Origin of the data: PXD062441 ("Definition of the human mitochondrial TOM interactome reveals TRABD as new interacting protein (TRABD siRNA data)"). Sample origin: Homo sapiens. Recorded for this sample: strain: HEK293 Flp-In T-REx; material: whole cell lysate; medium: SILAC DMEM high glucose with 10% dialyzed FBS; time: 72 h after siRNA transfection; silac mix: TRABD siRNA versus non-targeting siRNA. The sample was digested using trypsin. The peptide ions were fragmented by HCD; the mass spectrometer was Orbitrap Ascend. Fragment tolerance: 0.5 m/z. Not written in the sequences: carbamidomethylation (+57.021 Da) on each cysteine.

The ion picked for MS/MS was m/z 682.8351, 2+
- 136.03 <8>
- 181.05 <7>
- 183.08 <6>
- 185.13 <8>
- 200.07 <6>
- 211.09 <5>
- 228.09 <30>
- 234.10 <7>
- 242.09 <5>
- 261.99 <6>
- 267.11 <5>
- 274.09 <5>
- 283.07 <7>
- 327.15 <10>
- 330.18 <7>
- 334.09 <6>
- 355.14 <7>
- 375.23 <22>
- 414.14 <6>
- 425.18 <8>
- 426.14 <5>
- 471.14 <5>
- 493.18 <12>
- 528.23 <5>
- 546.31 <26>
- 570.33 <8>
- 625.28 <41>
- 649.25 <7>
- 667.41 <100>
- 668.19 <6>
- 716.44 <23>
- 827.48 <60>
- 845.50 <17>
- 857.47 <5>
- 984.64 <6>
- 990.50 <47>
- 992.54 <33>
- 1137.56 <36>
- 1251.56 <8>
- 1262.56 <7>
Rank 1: INFYCPGSALGR(+10) (confident)
PTMs: a heavy SILAC label on R12; Molecular formula: C54[13C]6H91N13[15N]4O17S; Theoretical neutral mass: 1363.6582 Da; Precursor mass error: -1.9 ppm; Explained intensity: 57%; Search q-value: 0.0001; Protein: FACT complex subunit SPT16 (SUPT16H, Q9Y5B9); Neutral mass: 1363.656 Da; Order not shown by the fragments: G7-A9
Annotated peaks:
- 136.03 <8> "imm(Y)"
- 181.05 <7> "?"
- 183.08 <6> "?"
- 185.13 <8> "y1"
- 200.07 <6> "a2"
- 211.09 <5> "b2-NH3"
- 228.09 <30> "b2"
- 234.10 <7> "?"
- 242.09 <5> "y2"
- 261.99 <6> "?"
- 267.11 <5> "?"
- 274.09 <5> "?"
- 283.07 <7> "?"
- 327.15 <10> "?"
- 330.18 <7> "?"
- 334.09 <6> "?"
- 355.14 <7> "y3"
- 375.23 <22> "b3"
- 414.14 <6> "y8 2+"
- 425.18 <8> "?"
- 426.14 <5> "?"
- 471.14 <5> "?"
- 493.18 <12> "?"
- 528.23 <5> "?"
- 546.31 <26> "?"
- 570.33 <8> "y6"
- 625.28 <41> "?"
- 649.25 <7> "?"
- 667.41 <100> "y7"
- 668.19 <6> "?"
- 716.44 <23> "?"
- 827.48 <60> "y8"
- 845.50 <17> "?"
- 857.47 <5> "?"
- 984.64 <6> "?"
- 990.50 <47> "y9"
- 992.54 <33> "?"
- 1137.56 <36> "y10"
- 1251.56 <8> "y11"
- 1262.56 <7> "?"